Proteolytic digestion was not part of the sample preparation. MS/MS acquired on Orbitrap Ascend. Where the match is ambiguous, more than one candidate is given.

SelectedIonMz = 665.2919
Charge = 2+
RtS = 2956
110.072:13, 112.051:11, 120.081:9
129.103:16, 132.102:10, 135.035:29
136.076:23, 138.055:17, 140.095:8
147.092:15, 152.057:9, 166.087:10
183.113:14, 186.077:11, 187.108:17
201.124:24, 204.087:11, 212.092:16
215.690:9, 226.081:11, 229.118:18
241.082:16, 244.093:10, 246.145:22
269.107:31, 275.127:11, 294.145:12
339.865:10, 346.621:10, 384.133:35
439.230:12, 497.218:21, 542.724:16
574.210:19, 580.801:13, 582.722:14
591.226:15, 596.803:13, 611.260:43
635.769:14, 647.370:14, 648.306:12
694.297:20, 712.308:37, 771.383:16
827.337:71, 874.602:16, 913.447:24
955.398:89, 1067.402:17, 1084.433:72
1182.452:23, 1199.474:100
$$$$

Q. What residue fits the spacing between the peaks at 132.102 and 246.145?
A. That is a gap of 114.043, so it matches asparagine (N) (residue mass 114.043).

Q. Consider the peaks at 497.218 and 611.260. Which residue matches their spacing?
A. The spacing comes out at 114.042. That corresponds to asparagine (N), residue mass 114.043.

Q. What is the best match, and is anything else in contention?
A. MHDLNTDQENL
Assignment confidence: very high

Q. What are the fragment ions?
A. 955.398 (b_8); 1084.433 (b_9); 827.337 (b_7); 611.260 (b_5); 712.308 (b_6); 384.133 (b_3); 269.107 (b_2); 246.145 (y_2); 497.218 (b_4); 694.297 (b_6-H2O); 229.118 (y_2-NH3); 1067.402 (b_9-NH3); 542.724 (b_9^2); 591.226 (b_10-NH3^2); 110.072 (immonium H); 132.102 (y_1); 244.093 (internal-DQ)

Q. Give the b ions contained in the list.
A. b2, b3, b4, b5, b6, b7, b8 and b9.